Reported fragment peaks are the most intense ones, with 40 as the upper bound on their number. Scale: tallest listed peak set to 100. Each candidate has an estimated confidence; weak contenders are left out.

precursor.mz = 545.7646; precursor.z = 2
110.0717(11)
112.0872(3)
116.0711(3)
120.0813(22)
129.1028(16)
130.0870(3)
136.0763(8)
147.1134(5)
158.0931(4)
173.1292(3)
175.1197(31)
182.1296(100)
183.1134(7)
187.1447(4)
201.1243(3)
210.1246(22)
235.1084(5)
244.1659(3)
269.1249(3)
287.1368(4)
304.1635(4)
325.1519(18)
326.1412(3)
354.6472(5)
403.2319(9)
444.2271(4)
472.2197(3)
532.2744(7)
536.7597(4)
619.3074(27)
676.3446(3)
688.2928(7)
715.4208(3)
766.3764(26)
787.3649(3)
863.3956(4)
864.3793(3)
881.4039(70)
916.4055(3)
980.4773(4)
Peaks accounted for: no assignments
Leading candidate: no confident match

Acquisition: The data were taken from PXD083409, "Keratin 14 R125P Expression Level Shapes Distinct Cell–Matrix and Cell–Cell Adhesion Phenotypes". The sample is from Homo sapiens. Sample details: material: integrin adhesion complexes from keratinocytes; time: 72 h culture; extract: DTBP-crosslinked integrin adhesion complex isolation, in-gel trypsin digestion. The protease here was trypsin. The instrument was Q Exactive HF.